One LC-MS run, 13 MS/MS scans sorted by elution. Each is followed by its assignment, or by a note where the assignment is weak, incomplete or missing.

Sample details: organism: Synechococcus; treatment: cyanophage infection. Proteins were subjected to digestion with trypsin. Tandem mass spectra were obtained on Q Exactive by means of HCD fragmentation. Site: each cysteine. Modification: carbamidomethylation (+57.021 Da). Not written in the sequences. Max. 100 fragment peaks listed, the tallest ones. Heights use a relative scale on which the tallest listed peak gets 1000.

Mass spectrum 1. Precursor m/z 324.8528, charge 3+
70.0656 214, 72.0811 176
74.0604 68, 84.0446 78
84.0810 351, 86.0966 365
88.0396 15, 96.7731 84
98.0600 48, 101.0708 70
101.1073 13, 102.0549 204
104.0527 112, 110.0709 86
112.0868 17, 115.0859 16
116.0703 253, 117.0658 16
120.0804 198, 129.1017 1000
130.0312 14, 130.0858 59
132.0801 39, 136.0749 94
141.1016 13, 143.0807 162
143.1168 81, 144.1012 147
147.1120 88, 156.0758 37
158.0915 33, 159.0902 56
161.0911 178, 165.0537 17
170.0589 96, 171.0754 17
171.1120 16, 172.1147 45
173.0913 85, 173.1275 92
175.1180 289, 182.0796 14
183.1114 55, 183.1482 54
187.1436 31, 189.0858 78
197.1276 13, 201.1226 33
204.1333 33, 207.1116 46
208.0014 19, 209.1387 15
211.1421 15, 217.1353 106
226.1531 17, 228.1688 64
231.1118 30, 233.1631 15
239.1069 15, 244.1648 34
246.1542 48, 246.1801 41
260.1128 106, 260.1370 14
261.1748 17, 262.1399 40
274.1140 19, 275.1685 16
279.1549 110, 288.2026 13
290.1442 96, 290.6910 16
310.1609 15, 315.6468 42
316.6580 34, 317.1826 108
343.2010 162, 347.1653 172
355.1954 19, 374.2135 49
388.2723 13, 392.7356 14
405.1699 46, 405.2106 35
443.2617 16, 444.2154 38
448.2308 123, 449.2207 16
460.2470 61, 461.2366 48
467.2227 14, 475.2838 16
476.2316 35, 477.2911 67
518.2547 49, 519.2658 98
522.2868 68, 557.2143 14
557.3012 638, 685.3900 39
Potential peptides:
1. STVKPLGDR (confidence 99%)
Fragment assignments: {"imm(P)": 70.0656, "imm(V)": 72.0811, "imm(T)": 74.0604, "imm(K-NH3)": 84.0810, "imm(L/I)": 86.0966, "imm(D)": 88.0396, "imm(K)": 101.1073, "imm(R-NH3)": 112.0868, "y1-NH3": 158.0915, "a2": 161.0911, "b2-H2O": 171.0754, "y1": 175.1180, "b2": 189.0858, "y5++": 279.1549, "y2": 290.1442, "y6++": 343.2010, "y3": 347.1653, "y7++": 392.7356, "y8++": 443.2617, "y4": 460.2470, "y5": 557.3012, "y6": 685.3900}

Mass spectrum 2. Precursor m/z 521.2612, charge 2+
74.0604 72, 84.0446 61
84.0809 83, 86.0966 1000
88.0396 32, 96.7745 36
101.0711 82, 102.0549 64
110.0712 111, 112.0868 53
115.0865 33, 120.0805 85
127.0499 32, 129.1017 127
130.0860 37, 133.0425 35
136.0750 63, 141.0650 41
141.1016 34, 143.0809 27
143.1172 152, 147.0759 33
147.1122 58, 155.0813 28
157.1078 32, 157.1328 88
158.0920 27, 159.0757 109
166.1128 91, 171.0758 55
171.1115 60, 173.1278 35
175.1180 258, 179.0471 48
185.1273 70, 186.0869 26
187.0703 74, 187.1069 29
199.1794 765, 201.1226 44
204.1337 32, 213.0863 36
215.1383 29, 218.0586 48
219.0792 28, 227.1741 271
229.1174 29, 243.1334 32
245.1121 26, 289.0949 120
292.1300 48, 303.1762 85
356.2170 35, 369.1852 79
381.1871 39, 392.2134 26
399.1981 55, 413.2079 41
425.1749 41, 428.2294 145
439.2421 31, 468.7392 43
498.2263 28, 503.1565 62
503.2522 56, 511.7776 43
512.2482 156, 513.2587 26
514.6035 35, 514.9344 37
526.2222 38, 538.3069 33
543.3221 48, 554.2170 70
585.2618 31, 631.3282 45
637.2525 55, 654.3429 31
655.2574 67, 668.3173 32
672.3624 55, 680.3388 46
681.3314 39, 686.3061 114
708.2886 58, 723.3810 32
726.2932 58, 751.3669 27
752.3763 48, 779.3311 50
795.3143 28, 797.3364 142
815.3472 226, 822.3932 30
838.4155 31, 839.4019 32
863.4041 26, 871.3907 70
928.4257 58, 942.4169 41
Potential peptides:
1. IIETADHTAA (confidence 99%)
Fragment assignments: {"imm(T)": 74.0604, "imm(E-H2O)": 84.0446, "imm(L/I)": 86.0966, "imm(D)": 88.0396, "imm(E)": 102.0549, "imm(H)": 110.0712, "y2-H2O": 143.0809, "a2": 199.1794, "b2": 227.1741, "b3": 356.2170, "y4-H2O": 381.1871, "y4": 399.1981, "internal TADH": 425.1749, "p-H2O++": 512.2482, "y6": 585.2618, "y7": 686.3061, "y8-H2O": 797.3364, "y8": 815.3472, "b8-H2O": 863.4041, "y9": 928.4257}

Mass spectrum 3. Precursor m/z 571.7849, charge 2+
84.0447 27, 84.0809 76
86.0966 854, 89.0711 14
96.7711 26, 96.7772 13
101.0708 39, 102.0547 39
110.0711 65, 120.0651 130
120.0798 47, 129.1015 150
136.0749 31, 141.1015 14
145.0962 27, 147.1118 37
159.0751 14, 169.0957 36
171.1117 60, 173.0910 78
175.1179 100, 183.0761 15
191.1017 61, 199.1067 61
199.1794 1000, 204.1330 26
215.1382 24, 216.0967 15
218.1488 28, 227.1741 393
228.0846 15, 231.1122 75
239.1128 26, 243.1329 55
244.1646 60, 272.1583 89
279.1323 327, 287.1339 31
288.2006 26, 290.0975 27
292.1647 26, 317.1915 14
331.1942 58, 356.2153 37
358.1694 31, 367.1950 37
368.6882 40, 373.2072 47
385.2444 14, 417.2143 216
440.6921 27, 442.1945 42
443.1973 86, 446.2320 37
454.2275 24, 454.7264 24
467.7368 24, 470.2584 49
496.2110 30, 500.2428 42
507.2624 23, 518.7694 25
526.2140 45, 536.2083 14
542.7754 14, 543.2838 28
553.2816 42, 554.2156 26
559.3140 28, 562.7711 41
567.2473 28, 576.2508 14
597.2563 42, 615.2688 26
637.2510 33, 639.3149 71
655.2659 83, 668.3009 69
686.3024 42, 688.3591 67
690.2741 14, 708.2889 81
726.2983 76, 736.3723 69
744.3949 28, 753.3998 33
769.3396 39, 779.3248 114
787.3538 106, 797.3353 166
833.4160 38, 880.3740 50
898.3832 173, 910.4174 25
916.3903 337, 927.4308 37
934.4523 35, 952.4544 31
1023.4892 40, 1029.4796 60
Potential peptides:
1. IIETADHTAAT (confidence 99%)
Fragment assignments: {"imm(E-H2O)": 84.0447, "imm(L/I)": 86.0966, "y1-H2O": 102.0547, "imm(H)": 110.0711, "y1": 120.0651, "y2-H2O": 173.0910, "y2": 191.1017, "a2": 199.1794, "internal IE-CO": 215.1382, "b2": 227.1741, "internal HT": 239.1128, "internal IE": 243.1329, "b3": 356.2153, "b9-H2O++": 467.7368, "y5": 500.2428, "p-H2O++": 562.7711, "y6-H2O": 597.2563, "y6": 615.2688, "y7-H2O": 668.3009, "y7": 686.3024, "y8-H2O": 769.3396, "y8": 787.3538, "y9-H2O": 898.3832, "y9": 916.3903, "b9-H2O": 934.4523, "b9": 952.4544, "b10": 1023.4892, "y10": 1029.4796}

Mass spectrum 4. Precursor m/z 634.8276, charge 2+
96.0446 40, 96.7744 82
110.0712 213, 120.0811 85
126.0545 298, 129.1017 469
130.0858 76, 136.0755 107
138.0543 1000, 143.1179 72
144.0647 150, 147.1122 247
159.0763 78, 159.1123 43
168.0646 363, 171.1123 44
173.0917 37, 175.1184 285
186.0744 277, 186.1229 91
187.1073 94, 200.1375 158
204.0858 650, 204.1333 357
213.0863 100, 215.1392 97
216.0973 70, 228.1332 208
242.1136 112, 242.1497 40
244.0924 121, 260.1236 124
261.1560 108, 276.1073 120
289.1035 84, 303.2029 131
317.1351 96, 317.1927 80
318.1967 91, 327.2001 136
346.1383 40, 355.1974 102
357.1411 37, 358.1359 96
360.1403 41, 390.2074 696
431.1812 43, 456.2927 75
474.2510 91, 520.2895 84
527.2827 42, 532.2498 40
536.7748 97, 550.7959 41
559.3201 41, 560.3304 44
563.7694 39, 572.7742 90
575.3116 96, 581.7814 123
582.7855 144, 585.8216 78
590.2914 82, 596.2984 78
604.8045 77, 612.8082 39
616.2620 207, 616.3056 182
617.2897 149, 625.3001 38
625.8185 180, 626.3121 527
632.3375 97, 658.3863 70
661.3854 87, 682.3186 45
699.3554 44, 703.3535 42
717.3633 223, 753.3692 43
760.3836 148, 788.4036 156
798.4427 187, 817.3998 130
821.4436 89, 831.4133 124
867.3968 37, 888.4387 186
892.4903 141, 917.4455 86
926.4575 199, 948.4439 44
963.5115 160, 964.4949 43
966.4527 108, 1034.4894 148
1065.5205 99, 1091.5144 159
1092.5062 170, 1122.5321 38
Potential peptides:
1. GGDQLHTGTVVGK (confidence 90%)
Fragment assignments: {"imm(H)": 110.0712, "y1-H2O": 129.1017, "y1-NH3": 130.0858, "y1": 147.1122, "y2-H2O": 186.1229, "y2-NH3": 187.1073, "y2": 204.1333, "y3": 303.2029, "b4": 358.1359, "y10++": 520.2895, "y6": 560.3304, "p-H2O++": 625.8185, "p-NH3++": 626.3121, "y7": 661.3854, "y8": 798.4427, "b9": 867.3968, "b10-H2O": 948.4439, "b10": 966.4527, "b11": 1065.5205, "b12": 1122.5321}

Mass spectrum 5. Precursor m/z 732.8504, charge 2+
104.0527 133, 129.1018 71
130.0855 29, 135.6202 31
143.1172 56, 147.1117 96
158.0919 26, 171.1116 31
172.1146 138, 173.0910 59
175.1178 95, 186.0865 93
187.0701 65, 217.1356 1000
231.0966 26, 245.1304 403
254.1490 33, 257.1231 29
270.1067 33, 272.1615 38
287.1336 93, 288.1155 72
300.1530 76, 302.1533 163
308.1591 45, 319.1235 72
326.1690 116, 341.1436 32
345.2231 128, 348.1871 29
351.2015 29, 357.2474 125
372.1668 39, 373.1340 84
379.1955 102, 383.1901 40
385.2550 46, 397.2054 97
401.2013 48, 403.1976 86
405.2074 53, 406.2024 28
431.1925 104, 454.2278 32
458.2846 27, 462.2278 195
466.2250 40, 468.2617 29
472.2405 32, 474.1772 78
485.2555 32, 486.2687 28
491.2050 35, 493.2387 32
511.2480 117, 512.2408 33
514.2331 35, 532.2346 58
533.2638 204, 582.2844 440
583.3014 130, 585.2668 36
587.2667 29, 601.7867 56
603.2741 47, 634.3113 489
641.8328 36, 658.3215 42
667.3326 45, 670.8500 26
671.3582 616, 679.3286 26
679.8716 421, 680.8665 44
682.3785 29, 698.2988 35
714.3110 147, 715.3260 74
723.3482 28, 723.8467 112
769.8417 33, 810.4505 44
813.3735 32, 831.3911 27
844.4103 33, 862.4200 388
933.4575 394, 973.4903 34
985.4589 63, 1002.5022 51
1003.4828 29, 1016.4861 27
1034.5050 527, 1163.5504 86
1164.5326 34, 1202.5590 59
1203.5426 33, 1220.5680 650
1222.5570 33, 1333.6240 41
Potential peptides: unidentified

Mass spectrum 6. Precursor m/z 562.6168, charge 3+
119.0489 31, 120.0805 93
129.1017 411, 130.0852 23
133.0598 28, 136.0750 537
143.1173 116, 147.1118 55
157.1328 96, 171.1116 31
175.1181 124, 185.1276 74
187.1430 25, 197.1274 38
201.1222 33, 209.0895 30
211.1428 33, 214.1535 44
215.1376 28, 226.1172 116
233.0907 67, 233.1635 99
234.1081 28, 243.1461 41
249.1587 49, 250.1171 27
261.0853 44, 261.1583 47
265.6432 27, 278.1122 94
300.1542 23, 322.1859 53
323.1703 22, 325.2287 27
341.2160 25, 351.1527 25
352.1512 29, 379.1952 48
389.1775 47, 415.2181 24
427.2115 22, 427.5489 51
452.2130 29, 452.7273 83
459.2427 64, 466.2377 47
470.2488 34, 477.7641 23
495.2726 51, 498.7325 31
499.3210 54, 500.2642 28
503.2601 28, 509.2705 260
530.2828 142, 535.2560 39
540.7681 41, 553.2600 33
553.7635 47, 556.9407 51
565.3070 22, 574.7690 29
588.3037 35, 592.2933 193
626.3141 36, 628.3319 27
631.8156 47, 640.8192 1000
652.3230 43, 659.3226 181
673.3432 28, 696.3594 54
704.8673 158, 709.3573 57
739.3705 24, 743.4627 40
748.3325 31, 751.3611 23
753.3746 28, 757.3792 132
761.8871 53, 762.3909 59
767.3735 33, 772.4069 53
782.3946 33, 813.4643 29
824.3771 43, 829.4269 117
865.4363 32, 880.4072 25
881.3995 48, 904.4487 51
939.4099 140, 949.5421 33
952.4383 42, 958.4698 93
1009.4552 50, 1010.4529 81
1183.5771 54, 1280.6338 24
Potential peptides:
1. YNKPPQEGLEAHFR (confidence 99%)
Fragment assignments: {"imm(F)": 120.0805, "imm(Y)": 136.0750, "internal GL-CO": 143.1173, "internal GL": 171.1116, "y1": 175.1181, "internal PQ": 226.1172, "internal NK": 243.1461, "a2": 250.1171, "b2-NH3": 261.0853, "y4++": 265.6432, "b2": 278.1122, "internal EGL": 300.1542, "y2": 322.1859, "internal PPQ": 323.1703, "b3-NH3": 389.1775, "y7++": 415.2181, "y11+++": 427.5489, "internal PPQE": 452.2130, "y3": 459.2427, "y12+++": 470.2488, "b4": 503.2601, "y4": 530.2828, "y9-NH3++": 535.2560, "p-NH3+++": 556.9407, "y10++": 592.2933, "y11-H2O++": 631.8156, "y11++": 640.8192, "y5": 659.3226, "y12-NH3++": 696.3594, "y12++": 704.8673, "y13-NH3++": 753.3746, "y13++": 761.8871, "y13++ M+1": 762.3909, "y6": 772.4069, "y7": 829.4269, "y8": 958.4698, "y10": 1183.5771, "y11": 1280.6338}

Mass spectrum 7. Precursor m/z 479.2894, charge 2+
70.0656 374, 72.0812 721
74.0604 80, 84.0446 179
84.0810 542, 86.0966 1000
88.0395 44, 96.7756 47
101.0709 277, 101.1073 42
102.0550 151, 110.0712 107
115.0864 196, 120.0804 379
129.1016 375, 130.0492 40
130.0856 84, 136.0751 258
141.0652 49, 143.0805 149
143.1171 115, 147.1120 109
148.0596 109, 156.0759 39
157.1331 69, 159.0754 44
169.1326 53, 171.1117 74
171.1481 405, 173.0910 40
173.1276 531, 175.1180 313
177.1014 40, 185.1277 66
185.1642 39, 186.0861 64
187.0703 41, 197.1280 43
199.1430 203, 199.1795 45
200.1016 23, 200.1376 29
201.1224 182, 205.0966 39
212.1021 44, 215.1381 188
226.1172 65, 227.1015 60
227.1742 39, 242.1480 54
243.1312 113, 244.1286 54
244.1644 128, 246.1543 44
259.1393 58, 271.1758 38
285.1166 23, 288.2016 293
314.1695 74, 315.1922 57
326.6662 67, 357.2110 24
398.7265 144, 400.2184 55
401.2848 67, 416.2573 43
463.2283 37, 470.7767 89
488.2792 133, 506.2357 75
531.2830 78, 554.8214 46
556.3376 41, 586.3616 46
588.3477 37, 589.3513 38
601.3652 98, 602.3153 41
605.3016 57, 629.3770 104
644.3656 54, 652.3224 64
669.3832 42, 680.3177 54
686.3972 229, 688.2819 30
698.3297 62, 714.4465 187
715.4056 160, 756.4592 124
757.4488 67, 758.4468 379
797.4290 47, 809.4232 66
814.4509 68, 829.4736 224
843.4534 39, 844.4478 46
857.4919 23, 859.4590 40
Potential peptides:
1. KDLIAEIR (confidence 99%)
Fragment assignments: {"imm(E-H2O)": 84.0446, "imm(K-NH3)": 84.0810, "imm(L/I)": 86.0966, "imm(D)": 88.0395, "a1": 101.1073, "imm(E)": 102.0550, "y1": 175.1180, "b2-H2O": 226.1172, "b2-NH3": 227.1015, "b2": 244.1286, "y2-NH3": 271.1758, "y2": 288.2016, "internal IAE": 314.1695, "b3": 357.2110, "y3-NH3": 400.2184, "p-NH3++": 470.7767, "y4": 488.2792, "y5": 601.3652, "y6": 714.4465, "y7": 829.4736}

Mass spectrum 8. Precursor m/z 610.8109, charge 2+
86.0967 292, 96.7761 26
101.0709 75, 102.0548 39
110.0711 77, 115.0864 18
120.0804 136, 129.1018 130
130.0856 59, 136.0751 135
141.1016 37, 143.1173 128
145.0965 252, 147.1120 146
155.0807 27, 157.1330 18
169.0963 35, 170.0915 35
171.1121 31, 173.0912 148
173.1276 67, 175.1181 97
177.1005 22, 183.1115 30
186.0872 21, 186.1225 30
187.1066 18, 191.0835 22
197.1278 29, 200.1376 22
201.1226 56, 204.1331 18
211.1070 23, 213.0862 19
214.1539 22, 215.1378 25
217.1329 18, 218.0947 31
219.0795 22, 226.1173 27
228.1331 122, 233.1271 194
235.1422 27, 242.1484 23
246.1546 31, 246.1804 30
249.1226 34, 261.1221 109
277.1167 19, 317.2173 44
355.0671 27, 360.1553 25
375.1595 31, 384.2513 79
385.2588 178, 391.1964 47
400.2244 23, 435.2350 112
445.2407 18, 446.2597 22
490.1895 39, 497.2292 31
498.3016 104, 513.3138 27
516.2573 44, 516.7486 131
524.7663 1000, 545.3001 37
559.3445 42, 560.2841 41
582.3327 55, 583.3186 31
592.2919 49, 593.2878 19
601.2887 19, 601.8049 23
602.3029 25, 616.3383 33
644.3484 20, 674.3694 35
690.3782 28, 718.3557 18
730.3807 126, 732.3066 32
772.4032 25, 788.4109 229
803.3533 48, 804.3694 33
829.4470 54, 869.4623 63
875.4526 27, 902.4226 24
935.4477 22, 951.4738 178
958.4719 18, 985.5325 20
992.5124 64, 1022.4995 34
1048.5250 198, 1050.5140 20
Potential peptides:
1. TAPYNDLEAVK (confidence 99%)
Fragment assignments: {"imm(L/I)": 86.0967, "imm(E)": 102.0548, "y1-H2O": 129.1018, "y1-NH3": 130.0856, "imm(Y)": 136.0751, "internal AP-CO": 141.1016, "internal AV-CO": 143.1173, "a2": 145.0965, "y1": 147.1120, "b2-H2O": 155.0807, "internal AP": 169.0963, "internal AV": 171.1121, "b2": 173.0912, "internal PY-CO": 233.1271, "a3": 242.1484, "y2": 246.1804, "internal PY": 261.1221, "y3": 317.2173, "y4": 446.2597, "internal PYND": 490.1895, "y9-NH3++": 516.2573, "y9++": 524.7663, "y5": 559.3445, "y10++": 560.2841, "p-H2O++": 601.8049, "p-H2O++ M+1": 602.3029, "y6": 674.3694, "y7": 788.4109, "y8": 951.4738, "y9": 1048.5250}

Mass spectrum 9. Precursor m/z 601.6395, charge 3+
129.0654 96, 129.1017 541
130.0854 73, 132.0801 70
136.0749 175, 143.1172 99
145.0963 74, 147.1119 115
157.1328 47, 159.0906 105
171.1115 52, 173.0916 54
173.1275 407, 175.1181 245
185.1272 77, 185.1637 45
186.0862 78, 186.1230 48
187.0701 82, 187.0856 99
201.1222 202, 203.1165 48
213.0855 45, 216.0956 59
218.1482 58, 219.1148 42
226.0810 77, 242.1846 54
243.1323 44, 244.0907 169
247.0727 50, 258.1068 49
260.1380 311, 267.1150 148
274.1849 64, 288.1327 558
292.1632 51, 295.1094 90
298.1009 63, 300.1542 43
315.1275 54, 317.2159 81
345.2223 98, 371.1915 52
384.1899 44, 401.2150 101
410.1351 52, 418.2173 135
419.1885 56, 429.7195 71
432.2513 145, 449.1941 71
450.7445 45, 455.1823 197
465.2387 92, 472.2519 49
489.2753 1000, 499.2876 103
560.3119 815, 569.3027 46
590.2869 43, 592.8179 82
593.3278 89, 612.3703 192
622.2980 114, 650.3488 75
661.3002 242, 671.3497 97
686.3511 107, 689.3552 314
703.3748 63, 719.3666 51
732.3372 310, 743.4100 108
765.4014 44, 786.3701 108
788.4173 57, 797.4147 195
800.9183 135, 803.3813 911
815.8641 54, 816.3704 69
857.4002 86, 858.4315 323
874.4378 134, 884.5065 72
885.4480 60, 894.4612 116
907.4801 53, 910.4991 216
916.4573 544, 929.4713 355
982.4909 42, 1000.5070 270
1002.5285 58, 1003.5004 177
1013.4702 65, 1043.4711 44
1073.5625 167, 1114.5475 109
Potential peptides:
1. KLAGELMDAANEAGSAVR (confidence 99%)
Fragment assignments: {"y1": 175.1181, "internal AGS": 216.0956, "b2": 242.1846, "internal AGE": 258.1068, "y2": 274.1849, "internal GEL": 300.1542, "internal ANE": 315.1275, "y3": 345.2223, "internal LAGE": 371.1915, "b8++": 429.7195, "y4": 432.2513, "b9++": 465.2387, "y5-NH3": 472.2519, "y5": 489.2753, "b5": 499.2876, "y6": 560.3119, "b6": 612.3703, "b12++": 622.2980, "y7-H2O": 671.3497, "y7": 689.3552, "b7": 743.4100, "y8-NH3": 786.3701, "y9-NH3": 857.4002, "b8": 858.4315, "y9": 874.4378, "b9": 929.4713, "b10-H2O": 982.4909, "b10": 1000.5070, "y11-NH3": 1043.4711, "b11": 1114.5475}

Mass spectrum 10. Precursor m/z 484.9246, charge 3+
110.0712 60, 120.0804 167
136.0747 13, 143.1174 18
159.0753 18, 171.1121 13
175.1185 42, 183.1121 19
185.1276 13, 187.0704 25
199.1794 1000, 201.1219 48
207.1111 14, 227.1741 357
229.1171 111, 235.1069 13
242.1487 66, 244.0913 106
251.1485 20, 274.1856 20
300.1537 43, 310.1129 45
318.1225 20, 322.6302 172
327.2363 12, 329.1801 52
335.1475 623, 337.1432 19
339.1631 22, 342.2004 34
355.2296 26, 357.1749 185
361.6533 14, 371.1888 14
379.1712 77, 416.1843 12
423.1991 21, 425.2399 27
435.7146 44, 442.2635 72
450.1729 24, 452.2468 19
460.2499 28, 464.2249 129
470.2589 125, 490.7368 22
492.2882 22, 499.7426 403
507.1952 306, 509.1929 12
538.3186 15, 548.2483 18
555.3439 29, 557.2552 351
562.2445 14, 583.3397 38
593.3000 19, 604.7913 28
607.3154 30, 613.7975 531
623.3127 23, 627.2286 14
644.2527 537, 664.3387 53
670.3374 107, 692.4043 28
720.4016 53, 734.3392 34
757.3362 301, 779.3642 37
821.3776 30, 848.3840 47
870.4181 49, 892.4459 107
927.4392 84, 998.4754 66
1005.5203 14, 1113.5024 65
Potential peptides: no peptide assigned

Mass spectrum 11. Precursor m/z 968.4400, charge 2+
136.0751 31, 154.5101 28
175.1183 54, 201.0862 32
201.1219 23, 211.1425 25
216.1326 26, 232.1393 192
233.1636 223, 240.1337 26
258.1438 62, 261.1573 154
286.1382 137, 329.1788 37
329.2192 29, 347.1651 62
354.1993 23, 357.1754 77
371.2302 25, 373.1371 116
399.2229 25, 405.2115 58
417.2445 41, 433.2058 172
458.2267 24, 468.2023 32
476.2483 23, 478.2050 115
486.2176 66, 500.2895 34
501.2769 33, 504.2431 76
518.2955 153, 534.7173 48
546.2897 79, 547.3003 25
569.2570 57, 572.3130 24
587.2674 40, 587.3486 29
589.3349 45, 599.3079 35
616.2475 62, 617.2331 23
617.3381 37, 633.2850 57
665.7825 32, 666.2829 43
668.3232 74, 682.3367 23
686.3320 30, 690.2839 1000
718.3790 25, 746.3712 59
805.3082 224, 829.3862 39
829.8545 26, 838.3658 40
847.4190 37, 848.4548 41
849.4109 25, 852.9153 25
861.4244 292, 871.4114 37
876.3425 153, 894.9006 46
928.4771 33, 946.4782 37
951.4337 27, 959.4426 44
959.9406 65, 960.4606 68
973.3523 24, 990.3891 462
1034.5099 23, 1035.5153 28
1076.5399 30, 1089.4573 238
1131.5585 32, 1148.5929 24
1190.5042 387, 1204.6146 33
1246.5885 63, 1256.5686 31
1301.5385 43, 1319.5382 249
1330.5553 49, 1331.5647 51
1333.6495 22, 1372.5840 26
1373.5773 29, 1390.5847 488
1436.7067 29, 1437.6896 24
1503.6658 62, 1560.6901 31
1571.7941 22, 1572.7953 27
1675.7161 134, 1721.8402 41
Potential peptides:
1. FIN(deam)GIADVVNADPDM(ox)DGR (confidence 65%)
2. FIN(deam)GIADVVNADP(ox)DMDGR (confidence 30%)
Fragment assignments (top candidate): {"y1": 175.1183, "y2": 232.1393, "a2": 233.1636, "b2": 261.1573, "internal IN(deam)G": 286.1382, "y3": 347.1651, "internal N(deam)GIA": 357.1754, "internal IN(deam)GI": 399.2229, "a4": 405.2115, "b4": 433.2058, "a5": 518.2955, "b5": 546.2897, "y16-NH3++": 829.8545, "y16++": 838.3658, "y17++": 894.9006, "y12-H2O": 1301.5385, "y12": 1319.5382, "y13-H2O": 1372.5840, "y13-H2O M+1": 1373.5773, "y13": 1390.5847, "y14": 1503.6658, "y15": 1560.6901, "y16": 1675.7161}

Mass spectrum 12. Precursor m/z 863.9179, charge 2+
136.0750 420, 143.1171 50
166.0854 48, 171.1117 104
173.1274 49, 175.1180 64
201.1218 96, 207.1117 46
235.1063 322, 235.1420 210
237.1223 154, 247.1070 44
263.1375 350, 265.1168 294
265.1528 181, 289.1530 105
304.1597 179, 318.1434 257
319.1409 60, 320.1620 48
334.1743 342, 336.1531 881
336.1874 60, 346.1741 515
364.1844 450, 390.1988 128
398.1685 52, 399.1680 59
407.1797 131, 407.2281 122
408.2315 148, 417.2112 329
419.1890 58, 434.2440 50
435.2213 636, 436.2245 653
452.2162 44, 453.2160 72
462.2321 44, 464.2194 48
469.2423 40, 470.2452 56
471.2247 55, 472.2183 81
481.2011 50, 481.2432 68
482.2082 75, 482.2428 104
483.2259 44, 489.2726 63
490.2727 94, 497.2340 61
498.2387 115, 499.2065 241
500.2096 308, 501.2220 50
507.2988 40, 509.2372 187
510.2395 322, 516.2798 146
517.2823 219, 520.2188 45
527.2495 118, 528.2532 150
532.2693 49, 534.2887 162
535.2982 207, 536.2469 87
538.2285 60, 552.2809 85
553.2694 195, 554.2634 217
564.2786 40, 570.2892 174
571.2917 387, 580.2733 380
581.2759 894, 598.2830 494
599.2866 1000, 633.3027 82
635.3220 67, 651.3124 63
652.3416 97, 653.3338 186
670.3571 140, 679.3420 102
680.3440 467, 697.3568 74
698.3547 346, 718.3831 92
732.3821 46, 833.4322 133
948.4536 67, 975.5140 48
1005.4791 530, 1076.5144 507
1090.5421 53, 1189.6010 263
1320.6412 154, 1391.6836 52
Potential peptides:
1. ATYAMLAGDTSILDER (confidence 98%)
Fragment assignments: {"imm(Y)": 136.0750, "y1": 175.1180, "y2": 304.1597, "b3-H2O": 318.1434, "b3": 336.1531, "y3": 419.1890, "b5-H2O": 520.2188, "y4": 532.2693, "b5": 538.2285, "b6-H2O": 633.3027, "b6": 651.3124, "y6": 732.3821, "y7": 833.4322, "y8": 948.4536, "y9": 1005.4791, "y10": 1076.5144, "y11": 1189.6010, "y12": 1320.6412, "y13": 1391.6836}

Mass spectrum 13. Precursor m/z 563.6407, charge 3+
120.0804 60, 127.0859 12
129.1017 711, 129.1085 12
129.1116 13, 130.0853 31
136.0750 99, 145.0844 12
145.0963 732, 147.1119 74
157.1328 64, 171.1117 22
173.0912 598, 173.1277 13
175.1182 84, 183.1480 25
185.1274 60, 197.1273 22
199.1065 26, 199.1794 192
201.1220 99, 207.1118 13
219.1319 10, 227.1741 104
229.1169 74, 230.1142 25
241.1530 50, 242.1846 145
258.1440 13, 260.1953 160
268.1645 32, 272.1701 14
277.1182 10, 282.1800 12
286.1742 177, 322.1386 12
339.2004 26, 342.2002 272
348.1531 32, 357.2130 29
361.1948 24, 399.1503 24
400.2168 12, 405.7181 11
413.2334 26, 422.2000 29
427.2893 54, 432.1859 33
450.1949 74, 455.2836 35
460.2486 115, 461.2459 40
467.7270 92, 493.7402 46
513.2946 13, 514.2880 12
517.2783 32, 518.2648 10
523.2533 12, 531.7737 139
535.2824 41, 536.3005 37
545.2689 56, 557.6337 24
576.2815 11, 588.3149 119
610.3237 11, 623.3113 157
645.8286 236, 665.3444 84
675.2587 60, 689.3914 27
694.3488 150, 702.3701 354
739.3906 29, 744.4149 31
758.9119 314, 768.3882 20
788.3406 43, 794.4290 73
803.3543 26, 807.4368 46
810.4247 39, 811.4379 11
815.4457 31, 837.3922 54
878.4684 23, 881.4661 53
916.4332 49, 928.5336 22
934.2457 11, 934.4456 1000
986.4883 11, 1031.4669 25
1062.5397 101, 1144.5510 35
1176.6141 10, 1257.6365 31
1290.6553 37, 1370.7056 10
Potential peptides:
1. TALLDLKPGDEFEIK (confidence 99%)
Fragment assignments: {"imm(F)": 120.0804, "y1-H2O": 129.1017, "y1-NH3": 130.0853, "a2": 145.0963, "y1": 147.1119, "internal AL-CO": 157.1328, "b2": 173.0912, "internal AL": 185.1274, "internal LL-CO": 199.1794, "internal LD-CO": 201.1220, "internal LL": 227.1741, "internal LD": 229.1169, "y2-H2O": 242.1846, "y2": 260.1953, "b3-H2O": 268.1645, "internal EF": 277.1182, "b3": 286.1742, "internal LLD": 342.2002, "internal DLK": 357.2130, "internal PGDE": 399.1503, "internal LLDL": 455.2836, "y8++": 467.7270, "b5": 514.2880, "y9++": 531.7737, "y4": 536.3005, "p-H2O+++": 557.6337, "y10++": 588.3149, "y11++": 645.8286, "y5": 665.3444, "internal PGDEFE": 675.2587, "y12++": 702.3701, "y13++": 758.9119, "y14++": 794.4290, "y7": 837.3922, "y8-H2O": 916.4332, "y8": 934.4456, "y9": 1062.5397, "y11": 1290.6553}